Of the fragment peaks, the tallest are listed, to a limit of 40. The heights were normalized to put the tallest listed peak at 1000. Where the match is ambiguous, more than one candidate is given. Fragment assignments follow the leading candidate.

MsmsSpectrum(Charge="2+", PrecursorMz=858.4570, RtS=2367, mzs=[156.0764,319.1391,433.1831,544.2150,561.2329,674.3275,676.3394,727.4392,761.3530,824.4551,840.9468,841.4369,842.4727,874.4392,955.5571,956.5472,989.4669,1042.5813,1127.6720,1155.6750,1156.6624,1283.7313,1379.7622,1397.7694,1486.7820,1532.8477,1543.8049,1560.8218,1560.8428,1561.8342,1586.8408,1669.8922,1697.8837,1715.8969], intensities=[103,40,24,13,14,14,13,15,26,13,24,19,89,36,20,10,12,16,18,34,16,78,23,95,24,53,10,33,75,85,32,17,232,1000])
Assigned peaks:
- 156.0764: y_1
- 319.1391: y_2
- 433.1831: y_3
- 544.2150: y_4-NH3
- 561.2329: y_4
- 674.3275: y_5
- 727.4392: b_6
- 761.3530: y_6
- 824.4551: b_7-H2O
- 842.4727: b_7
- 874.4392: y_7
- 955.5571: b_8
- 989.4669: y_8
- 1042.5813: b_9
- 1127.6720: a_10
- 1155.6750: b_10
- 1283.7313: b_11
- 1379.7622: b_12-H2O
- 1397.7694: b_12
- 1532.8477: a_13
- 1543.8049: b_13-NH3
- 1560.8428: b_13
- 1561.8342: b_13 iso1
- 1586.8408: y_13
- 1715.8969: precursor
Best candidate: ESKRLIDLSIQNYH [confident]
Theoretical neutral mass: 1714.9002 Da | Mass error: -0.5 ppm | Intensity explained: 83% | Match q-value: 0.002 | Protein: Apolipoprotein B-100 (APOB, P04114) | Position in protein: 4516-4529

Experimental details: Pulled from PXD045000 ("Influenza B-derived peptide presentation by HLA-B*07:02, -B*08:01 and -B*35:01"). Organism: Homo sapiens. Sample details: strain: C1R.B*07:02; material: B-lymphoblastoid cells; genotype: transfected with HLA-B*07:02; treatment: uninfected; extract: HLA class I peptides immunopurified with W6/32 antibody; fraction: pool 8. Measurement was carried out with no protease digestion. Mass spectrometer used: Q Exactive.